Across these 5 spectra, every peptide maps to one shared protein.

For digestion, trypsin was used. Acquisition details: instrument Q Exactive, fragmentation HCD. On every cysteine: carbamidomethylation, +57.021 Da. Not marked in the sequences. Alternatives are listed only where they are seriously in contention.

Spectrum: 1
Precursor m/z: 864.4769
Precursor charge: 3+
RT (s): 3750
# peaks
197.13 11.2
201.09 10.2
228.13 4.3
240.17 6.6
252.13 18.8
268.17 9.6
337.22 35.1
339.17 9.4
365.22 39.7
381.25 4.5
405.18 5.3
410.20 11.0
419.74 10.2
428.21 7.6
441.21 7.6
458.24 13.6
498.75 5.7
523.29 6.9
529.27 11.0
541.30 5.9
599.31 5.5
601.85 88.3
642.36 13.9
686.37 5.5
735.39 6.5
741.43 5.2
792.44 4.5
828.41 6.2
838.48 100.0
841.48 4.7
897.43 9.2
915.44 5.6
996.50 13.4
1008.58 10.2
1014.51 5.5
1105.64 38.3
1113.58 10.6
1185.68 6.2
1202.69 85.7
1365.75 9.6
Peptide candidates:
1. EAVGAISAESVVLYPPGIPVIAPGER (confident, 99%)
Ion assignments:
- 458.24: y4
- 529.27: y5
- 642.36: y6
- 741.43: y7
- 838.48: y8
- 419.74: y8 2+
- 1008.58: y10
- 1105.64: y11
- 1202.69: y12
- 601.85: y12 2+
- 1365.75: y13
- 201.09: b2
- 428.21: b5
- 541.30: b6
- 828.41: b9
- 915.44: b10
- 1014.51: b11
- 1113.58: b12
- 441.21: y4-NH3
- 339.17: b4-H2O
- 410.20: b5-H2O
- 523.29: b6-H2O
- 897.43: b10-H2O
- 996.50: b11-H2O
- 197.13: internal PV
- 228.13: internal AVG
- 252.13: internal PPG
- 268.17: internal PGI
- 365.22: internal PPGI
- 381.25: internal PVIA

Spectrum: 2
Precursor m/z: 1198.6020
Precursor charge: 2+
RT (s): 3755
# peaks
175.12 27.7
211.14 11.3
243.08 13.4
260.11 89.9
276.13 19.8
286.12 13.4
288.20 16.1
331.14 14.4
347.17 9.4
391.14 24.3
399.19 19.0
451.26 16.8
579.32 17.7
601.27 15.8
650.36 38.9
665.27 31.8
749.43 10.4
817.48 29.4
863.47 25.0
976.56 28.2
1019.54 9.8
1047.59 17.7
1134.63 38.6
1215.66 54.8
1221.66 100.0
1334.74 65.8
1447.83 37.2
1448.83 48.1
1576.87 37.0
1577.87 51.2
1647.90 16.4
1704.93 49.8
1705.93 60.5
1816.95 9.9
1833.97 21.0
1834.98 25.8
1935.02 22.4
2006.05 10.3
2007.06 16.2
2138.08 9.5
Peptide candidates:
1. MQMATEGAELLSSALNVAQYLR (confident, 99%)
Ion assignments:
- 175.12: y1
- 288.20: y2
- 451.26: y3
- 579.32: y4
- 650.36: y5
- 749.43: y6
- 863.47: y7
- 976.56: y8
- 1047.59: y9
- 1134.63: y10
- 1221.66: y11
- 1334.74: y12
- 1447.83: y13
- 1576.87: y14
- 1647.90: y15
- 1704.93: y16
- 1833.97: y17
- 1935.02: y18
- 2006.05: y19
- 260.11: b2
- 391.14: b3
- 1816.95: y17-NH3
- 243.08: b2-NH3
- 331.14: internal QMA
- 1448.83: y13 isotope
- 1577.87: y14 isotope
- 1705.93: y16 isotope
- 1834.98: y17 isotope
- 2007.06: y19 isotope

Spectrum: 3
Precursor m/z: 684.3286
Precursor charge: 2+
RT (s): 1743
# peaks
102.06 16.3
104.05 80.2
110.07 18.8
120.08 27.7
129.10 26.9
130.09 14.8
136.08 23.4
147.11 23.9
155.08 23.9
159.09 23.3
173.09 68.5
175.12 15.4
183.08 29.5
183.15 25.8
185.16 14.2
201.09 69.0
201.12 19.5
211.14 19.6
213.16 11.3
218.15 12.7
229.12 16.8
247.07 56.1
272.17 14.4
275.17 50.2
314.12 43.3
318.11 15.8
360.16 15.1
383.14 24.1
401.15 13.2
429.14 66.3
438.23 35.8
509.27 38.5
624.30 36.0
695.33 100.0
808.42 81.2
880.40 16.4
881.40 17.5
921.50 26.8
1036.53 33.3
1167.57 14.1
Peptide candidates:
1. EAMDLLADAYGAK (confident, 99%)
Ion assignments:
- 147.11: y1
- 218.15: y2
- 275.17: y3
- 438.23: y4
- 509.27: y5
- 624.30: y6
- 695.33: y7
- 808.42: y8
- 921.50: y9
- 1036.53: y10
- 1167.57: y11
- 201.09: b2
- 129.10: y1-H2O
- 130.09: y1-NH3
- 201.12: y2-NH3
- 183.08: b2-H2O
- 314.12: b3-H2O
- 429.14: b4-H2O
- 102.06: a1
- 173.09: a2
- 229.12: internal DL
- 247.07: internal MD
- 318.11: internal AMD
- 360.16: internal MDL
- 104.05: imm. M
- 136.08: imm. Y

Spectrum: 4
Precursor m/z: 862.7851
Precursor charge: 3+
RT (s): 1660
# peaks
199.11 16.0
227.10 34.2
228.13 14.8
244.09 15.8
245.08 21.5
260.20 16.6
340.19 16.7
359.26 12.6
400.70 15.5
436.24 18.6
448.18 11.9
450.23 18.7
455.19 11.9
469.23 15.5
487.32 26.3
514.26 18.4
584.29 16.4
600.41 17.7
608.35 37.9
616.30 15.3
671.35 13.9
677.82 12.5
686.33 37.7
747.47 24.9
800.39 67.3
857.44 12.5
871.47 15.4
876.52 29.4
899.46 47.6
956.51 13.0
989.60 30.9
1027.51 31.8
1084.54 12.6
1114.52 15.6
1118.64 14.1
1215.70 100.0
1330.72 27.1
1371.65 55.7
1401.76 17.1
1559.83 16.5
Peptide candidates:
1. RKEEGAEVQGTADPELEFIQVLK (confident, 99%)
Ion assignments:
- 260.20: y2
- 359.26: y3
- 487.32: y4
- 600.41: y5
- 747.47: y6
- 876.52: y7
- 989.60: y8
- 1118.64: y9
- 1215.70: y10
- 608.35: y10 2+
- 1330.72: y11
- 1401.76: y12
- 1559.83: y14
- 671.35: b6
- 800.39: b7
- 400.70: b7 2+
- 899.46: b8
- 450.23: b8 2+
- 1027.51: b9
- 514.26: b9 2+
- 1084.54: b10
- 1371.65: b13
- 686.33: b13 2+
- 584.29: b11-H2O 2+
- 677.82: b13-NH3 2+
- 871.47: a8
- 199.11: internal PE-CO
- 227.10: internal PE
- 228.13: internal VQ
- 340.19: internal PEL
- 469.23: internal PELE
- 616.30: internal PELEF

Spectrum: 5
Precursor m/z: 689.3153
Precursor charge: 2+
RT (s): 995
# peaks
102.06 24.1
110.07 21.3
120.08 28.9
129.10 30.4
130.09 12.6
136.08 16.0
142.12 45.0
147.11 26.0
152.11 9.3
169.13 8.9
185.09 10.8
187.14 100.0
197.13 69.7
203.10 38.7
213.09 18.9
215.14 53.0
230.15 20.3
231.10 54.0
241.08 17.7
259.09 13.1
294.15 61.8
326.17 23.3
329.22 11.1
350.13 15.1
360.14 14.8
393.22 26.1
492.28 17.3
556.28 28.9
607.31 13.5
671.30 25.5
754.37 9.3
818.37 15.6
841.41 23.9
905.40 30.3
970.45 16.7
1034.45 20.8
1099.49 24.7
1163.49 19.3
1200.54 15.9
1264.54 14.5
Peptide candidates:
1. ITEESFDYVM[Oxidation]K (confident, 99%)
Ion assignments:
- 147.11: y1
- 294.15: y2
- 393.22: y3
- 556.28: y4
- 671.30: y5
- 818.37: y6
- 905.40: y7
- 1034.45: y8
- 1163.49: y9
- 1264.54: y10
- 215.14: b2
- 129.10: y1-H2O
- 130.09: y1-NH3
- 230.15: y2-CH4SO
- 329.22: y3-CH4SO
- 492.28: y4-CH4SO
- 607.31: y5-CH4SO
- 754.37: y6-CH4SO
- 841.41: y7-CH4SO
- 970.45: y8-CH4SO
- 1099.49: y9-CH4SO
- 1200.54: y10-CH4SO
- 197.13: b2-H2O
- 326.17: b3-H2O
- 187.14: a2
- 203.10: internal TE-CO
- 213.09: internal TE-H2O
- 231.10: internal TE
- 241.08: internal EE-H2O
- 259.09: internal EE
- 350.13: internal SFD
- 360.14: internal TEE
- 102.06: imm. E
- 120.08: imm. F
- 136.08: imm. Y

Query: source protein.
Arginine decarboxylase (COPRO5265_0657, B5Y8A8, Coprothermobacter proteolyticus).

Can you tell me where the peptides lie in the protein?
EAMDLLADAYGAK (70-82), MQMATEGAELLSSALNVAQYLR (274-295), EAVGAISAESVVLYPPGIPVIAPGER (426-451), ITEESFDYVMK (452-462), RKEEGAEVQGTADPELEFIQVLK (463-485).

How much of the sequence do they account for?
Sequence coverage is 20% (95 of 485 residues).